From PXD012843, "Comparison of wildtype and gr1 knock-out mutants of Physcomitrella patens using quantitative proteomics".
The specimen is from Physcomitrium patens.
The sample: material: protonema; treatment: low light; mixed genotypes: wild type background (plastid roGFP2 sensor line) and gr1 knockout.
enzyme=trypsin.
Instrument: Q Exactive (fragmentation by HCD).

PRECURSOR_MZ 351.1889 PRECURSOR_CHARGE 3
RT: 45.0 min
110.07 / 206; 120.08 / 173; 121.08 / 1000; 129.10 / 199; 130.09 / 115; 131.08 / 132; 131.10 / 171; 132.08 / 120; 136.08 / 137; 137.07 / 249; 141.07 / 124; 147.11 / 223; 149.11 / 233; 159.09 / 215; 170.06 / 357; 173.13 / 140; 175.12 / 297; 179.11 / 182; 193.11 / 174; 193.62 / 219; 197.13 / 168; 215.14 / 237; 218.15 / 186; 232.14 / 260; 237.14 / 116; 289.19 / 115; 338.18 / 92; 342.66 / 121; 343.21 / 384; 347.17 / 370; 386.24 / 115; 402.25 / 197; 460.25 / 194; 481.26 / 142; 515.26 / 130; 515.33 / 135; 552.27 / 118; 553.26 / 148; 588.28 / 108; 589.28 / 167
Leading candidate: SLHVDNPAAK, 99%
Monoisotopic mass: 1050.5458 Da | Explained intensity: 21% | Bonds covered: 6 of 9 | Residues whose order the peaks leave open: S1-H3, V4-D5
Annotated peaks: Imm-H at 110.07 | y1-H2O at 129.10 | y1-NH3 at 130.09 | y1 at 147.11 | a2 at 173.13 | y4^2+ at 193.62 | y2 at 218.15 | y3 at 289.19 | b3 at 338.18 | y4 at 386.24 | b5 at 552.27